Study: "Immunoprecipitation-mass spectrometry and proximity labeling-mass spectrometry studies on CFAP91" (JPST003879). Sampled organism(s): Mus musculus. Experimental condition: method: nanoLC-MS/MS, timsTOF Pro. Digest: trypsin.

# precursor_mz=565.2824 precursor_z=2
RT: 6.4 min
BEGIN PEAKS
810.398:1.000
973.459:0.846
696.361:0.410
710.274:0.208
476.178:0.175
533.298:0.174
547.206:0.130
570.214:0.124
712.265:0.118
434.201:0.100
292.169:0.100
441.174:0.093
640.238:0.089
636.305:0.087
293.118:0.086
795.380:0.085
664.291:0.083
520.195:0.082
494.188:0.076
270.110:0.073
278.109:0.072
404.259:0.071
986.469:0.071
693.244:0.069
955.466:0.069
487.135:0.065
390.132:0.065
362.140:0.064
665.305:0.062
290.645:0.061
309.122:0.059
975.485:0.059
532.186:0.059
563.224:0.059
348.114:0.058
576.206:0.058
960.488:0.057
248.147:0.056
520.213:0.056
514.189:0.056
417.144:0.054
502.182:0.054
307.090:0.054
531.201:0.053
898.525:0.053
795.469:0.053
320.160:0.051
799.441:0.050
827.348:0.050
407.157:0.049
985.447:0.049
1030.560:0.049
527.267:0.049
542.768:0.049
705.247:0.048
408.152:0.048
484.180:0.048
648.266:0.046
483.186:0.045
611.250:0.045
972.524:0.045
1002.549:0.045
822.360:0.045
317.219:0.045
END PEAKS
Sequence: [Carbamidomethyl]-VYNYESAVK
ID confidence: fairly confident, 85%
Next best: -
Mods: carbamidomethylation on the N-terminus
Chemical formula: C51H76N12O17
Monoisotopic mass: 1128.5451 Da
Matched intensity: 46%
Bonds covered: 5 of 8
Protein: Putative malate dehydrogenase 1B (Mdh1b, Q5F204)
Protein's organism: Mus musculus
Observed mass: 1128.550 Da
Order taken from the database: E5-S6, A7-K9
Peak identities: a2 at 292.17 | y3 at 317.22 | b2 at 320.16 | NYE internal at 407.16 | b3 at 434.20 | YNY internal at 441.17 | NYES internal at 494.19 | y5 at 533.30 | y6 at 696.36 | y7 at 810.40 | y8-H2O at 955.47 | y8 at 973.46